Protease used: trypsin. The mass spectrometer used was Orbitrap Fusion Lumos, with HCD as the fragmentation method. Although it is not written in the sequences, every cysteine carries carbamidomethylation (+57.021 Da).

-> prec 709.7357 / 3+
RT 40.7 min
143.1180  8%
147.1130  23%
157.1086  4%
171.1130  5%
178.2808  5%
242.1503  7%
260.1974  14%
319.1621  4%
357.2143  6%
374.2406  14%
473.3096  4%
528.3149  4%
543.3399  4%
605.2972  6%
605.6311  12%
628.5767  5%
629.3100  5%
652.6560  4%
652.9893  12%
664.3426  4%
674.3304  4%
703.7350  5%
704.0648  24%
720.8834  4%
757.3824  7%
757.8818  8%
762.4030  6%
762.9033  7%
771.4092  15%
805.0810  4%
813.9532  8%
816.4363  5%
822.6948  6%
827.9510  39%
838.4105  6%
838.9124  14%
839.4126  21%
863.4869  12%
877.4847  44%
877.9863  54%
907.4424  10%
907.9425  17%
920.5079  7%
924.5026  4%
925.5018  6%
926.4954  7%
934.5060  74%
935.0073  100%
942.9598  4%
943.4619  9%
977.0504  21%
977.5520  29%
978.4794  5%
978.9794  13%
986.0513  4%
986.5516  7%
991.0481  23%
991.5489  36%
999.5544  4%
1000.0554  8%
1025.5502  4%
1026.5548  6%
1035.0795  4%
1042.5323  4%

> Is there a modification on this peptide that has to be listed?
No modifications to list.

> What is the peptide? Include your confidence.
RWSIVSSPEREITLVNLK, 99%

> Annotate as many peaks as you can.
147.1130 [y1+]; 260.1974 [y2+]; 357.2143 [y3-NH3+]; 374.2406 [y3+]; 473.3096 [y4+]; 543.3399 [y9++]; 664.3426 [b11++]; 703.7350 [parent-H2O+++]; 704.0648 [parent-NH3+++]; 720.8834 [b12++]; 762.4030 [b13-H2O++]; 762.9033 [b13-H2O++ M+1]; 771.4092 [b13++]; 816.4363 [b7+]; 827.9510 [b14++]; 877.4847 [b15++]; 877.9863 [b15++ M+1]; 925.5018 [b16-H2O++]; 934.5060 [b16++]; 935.0073 [b16++ M+1]; 977.0504 [y17-H2O++]; 977.5520 [y17-H2O++ M+1]; 986.0513 [y17++]; 986.5516 [y17++ M+1]; 991.0481 [b17++]; 991.5489 [b17++ M+1]; 1042.5323 [b9+]

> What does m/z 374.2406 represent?
The ion y3+ accounts for m/z 374.2406: the last 3 residues (NLK), charge 1+.

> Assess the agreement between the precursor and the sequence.
Error in ppm: +0.2 (calculated m/z 709.7355).